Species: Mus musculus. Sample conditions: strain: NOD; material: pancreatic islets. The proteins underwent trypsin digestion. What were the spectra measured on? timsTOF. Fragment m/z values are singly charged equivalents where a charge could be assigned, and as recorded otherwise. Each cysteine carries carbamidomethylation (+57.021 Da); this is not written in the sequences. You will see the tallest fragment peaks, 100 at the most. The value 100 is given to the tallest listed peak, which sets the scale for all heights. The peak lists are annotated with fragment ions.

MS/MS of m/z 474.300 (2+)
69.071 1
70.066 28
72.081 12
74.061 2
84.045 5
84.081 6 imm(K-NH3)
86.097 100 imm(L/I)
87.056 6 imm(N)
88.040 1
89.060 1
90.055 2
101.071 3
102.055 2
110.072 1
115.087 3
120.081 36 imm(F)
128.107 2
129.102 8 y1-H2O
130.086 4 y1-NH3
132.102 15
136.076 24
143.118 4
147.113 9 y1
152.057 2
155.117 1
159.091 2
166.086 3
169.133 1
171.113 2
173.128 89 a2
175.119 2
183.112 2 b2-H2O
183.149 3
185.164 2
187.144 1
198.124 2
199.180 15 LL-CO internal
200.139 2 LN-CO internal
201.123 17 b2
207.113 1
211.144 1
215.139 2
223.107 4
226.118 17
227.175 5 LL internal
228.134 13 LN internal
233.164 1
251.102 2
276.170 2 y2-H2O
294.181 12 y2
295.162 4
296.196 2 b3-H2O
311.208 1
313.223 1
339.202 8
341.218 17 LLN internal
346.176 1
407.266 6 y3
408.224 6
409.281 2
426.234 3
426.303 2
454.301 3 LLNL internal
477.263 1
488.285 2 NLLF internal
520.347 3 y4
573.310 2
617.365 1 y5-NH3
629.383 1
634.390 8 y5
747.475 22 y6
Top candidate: SLLNLLFK (prob. 99%)
Modified residues: none; Elemental formula: C46H78N10O11; Theoretical neutral mass: 946.5852 Da; Explained intensity: 67%; Backbone bonds with an ion: 6 of 7; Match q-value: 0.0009; Specificity: one end was not made by the enzyme